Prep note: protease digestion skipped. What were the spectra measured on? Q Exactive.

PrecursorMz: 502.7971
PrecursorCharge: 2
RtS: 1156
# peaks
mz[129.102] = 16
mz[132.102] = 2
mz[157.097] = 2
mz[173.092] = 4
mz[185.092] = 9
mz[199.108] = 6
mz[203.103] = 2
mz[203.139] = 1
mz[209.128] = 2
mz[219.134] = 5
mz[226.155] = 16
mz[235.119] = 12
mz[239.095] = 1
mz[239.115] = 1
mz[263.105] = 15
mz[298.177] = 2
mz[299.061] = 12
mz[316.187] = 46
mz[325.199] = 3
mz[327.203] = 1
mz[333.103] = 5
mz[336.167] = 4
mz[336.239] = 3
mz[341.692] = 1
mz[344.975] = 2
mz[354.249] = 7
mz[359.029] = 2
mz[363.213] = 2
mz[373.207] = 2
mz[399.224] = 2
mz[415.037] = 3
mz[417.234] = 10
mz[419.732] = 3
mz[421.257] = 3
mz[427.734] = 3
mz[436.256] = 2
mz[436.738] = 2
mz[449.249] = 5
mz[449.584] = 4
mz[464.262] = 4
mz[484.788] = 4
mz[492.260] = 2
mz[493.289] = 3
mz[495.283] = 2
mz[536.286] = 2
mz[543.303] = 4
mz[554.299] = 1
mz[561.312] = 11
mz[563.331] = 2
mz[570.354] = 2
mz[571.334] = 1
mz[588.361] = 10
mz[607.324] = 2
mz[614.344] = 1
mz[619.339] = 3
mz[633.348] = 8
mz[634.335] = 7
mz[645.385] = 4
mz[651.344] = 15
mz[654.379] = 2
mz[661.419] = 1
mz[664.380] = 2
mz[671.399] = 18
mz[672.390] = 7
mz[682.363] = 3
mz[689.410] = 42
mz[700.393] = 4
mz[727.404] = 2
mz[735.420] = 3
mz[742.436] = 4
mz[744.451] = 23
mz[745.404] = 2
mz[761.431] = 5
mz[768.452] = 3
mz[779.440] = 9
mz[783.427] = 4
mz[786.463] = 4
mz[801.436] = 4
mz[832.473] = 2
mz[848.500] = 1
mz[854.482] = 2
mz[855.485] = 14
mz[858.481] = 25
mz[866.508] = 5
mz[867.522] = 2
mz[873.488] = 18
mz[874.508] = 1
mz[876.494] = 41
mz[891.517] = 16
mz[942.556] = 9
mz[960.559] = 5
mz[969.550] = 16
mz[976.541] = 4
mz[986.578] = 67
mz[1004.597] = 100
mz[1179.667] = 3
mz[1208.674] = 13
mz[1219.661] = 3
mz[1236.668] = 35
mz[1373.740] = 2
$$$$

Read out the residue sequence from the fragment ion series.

The uncharged mass of the precursor at m/z 502.7971 (2+) is 1003.580 Da.

Here is the y series, read from the C-terminus and starting from water plus a proton (19.018):
y1 132.102: +113.084 = L/I
y2 219.134: +87.032 = S
y3 316.187: +97.053 = P
y4 417.234: +101.047 = T
y6 651.344: +234.110 = possibly A + Y, or F + S, or H + P
y7 779.440: +128.096 = K
y8 876.494: +97.054 = P
Interval from the last y ion to the full peptide (MH+): 128.09 = K

b series, read from the N-terminus, beginning at a proton (1.007):
b2 226.155: +225.148 = possibly K + P
b3 354.249: +128.094 = K
b5 588.361: +234.112 = possibly A + Y, or F + S, or H + P
b6 689.410: +101.049 = T
b7 786.463: +97.053 = P
b8 873.488: +87.025 = S
The gap from the last b ion to the whole peptide (MH+, less water) is 113.09, which corresponds to L/I

From these steps alone: KPK[234.112]TPSL. L stands for leucine or isoleucine, which have the same mass.

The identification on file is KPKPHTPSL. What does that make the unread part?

The gap of 234.112 is PH, calculated 234.112.
Whole peptide: calculated 1003.581 Da, measured 1003.580.

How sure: 99%
What each peak is: y1 132.102, b2-NH3 209.128, y2 219.134, b2 226.155, y3-H2O 298.177, y3 316.187, internal PHT 336.167, b3-H2O 336.239, b3 354.249, internal KPH 363.213, y4-H2O 399.224, y4 417.234, internal KPHT 464.262, y5-H2O 536.286, internal PKPHT 561.312, b5-H2O 570.354, b5-NH3 571.334, b5 588.361, y6 651.344, a6 661.419, b6-H2O 671.399, b6-NH3 672.390, b6 689.410, y7-H2O 761.431, b7-H2O 768.452, y7 779.440, b7 786.463, b8-H2O 855.485, y8-H2O 858.481, b8 873.488, y8 876.494